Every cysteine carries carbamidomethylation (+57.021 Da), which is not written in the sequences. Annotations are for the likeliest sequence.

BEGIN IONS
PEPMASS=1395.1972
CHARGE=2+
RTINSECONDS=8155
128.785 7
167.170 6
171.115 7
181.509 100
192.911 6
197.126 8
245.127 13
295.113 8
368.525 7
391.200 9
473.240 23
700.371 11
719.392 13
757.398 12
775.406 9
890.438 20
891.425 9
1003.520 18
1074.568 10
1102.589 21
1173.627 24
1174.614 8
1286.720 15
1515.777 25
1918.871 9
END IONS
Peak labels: 775.406 -> b8 | 890.438 -> b9 | 1003.520 -> b10 | 1102.589 -> b11 | 1173.627 -> b12 | 1286.720 -> b13 | 1515.777 -> b15 | 757.398 -> b8-18 | 391.200 -> int(LNY) | 473.240 -> int(DPFI) | 700.371 -> int(PFIDLN)
Possible peptides:
* AAFNSGKVDIVAINDPFIDLNYMVY [very likely]
PTMs: none; Matched intensity: 47%; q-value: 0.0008; Source protein: Glyceraldehyde-3-phosphate dehydrogenase (GAPDH, P04406); Location: 21-45; Precursor neutral mass: 2788.380 Da; Specificity: one end was not made by the enzyme

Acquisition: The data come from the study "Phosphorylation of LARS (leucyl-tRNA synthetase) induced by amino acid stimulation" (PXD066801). Biological source: Homo sapiens. The study asks which post-translational modifications leucyl-tRNA synthetase (LARS) acquires when cells are stimulated with amino acids, linked to its lysosomal, mTORC1-activating role. FLAG-tagged LARS expressed in HEK293T cells was affinity-purified after 24 h amino acid starvation or after 1 h amino acid restimulation, and the LARS gel band was analysed for phosphorylation. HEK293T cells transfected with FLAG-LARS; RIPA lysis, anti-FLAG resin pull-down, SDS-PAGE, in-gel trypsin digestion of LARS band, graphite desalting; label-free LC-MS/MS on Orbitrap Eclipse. Sample conditions: strain: HEK293T; material: cells; genotype: overexpression of FLAG-tagged LARS; extract: anti-FLAG affinity purification, in-gel digest of LARS band. Protease: trypsin. Acquisition instrument: Orbitrap Eclipse.